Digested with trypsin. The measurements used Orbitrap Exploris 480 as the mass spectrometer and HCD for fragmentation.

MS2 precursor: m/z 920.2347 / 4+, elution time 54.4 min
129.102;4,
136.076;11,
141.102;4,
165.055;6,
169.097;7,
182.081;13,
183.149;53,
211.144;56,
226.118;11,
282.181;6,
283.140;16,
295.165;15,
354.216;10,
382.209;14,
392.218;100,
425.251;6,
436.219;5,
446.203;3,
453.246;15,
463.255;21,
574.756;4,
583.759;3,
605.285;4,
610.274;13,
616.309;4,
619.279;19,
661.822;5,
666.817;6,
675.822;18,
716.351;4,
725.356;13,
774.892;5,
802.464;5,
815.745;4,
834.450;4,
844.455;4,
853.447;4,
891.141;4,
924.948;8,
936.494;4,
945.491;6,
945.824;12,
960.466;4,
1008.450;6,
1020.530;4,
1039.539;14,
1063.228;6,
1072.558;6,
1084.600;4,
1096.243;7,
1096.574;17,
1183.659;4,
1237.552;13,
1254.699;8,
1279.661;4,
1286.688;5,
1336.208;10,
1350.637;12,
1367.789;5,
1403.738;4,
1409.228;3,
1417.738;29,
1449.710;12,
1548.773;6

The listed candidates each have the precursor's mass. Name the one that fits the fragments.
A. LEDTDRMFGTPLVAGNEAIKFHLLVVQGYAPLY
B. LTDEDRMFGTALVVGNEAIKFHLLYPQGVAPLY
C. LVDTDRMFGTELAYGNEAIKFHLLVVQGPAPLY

Answer: B
b and y ions matched in the spectrum: 8 for A, 28 for B and 11 for C.

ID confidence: confident
Peaks accounted for:
* 182.08 = y1
* 295.17 = y2
* 392.22 = y3
* 463.26 = y4
* 844.46 = y8
* 1008.45 = b8
* 583.76 = b10++
* 1237.55 = b11
* 619.28 = b11++
* 1350.64 = b12
* 675.82 = b12++
* 1449.71 = b13
* 725.36 = b13++
* 1548.77 = b14
* 774.89 = b14++
* 924.95 = b17++
* 960.47 = b18++
* 815.75 = b22+++
* 1279.66 = b23++
* 853.45 = b23+++
* 1336.21 = b24++
* 891.14 = b24+++
* 1417.74 = b25++
* 945.49 = b25+++
* 1020.53 = b27+++
* 1039.54 = b28+++
* 1072.56 = b29+++
* 1096.24 = b30+++
* 574.76 = b10-H2O++
* 610.27 = b11-H2O++
* 666.82 = b12-H2O++
* 716.35 = b13-H2O++
* 1409.23 = b25-NH3++
* 141.10 = AP-CO internal
* 169.10 = AP internal
* 183.15 = PL-CO internal
* 211.14 = PL internal
* 226.12 = PQ internal
* 282.18 = APL internal
* 283.14 = PQG internal
* 382.21 = PQGV internal
* 446.20 = YPQG internal
* 453.25 = PQGVA internal
* 136.08 = immonium Y
* 945.82 = b25+++ M+1
* 1096.57 = b30+++ M+1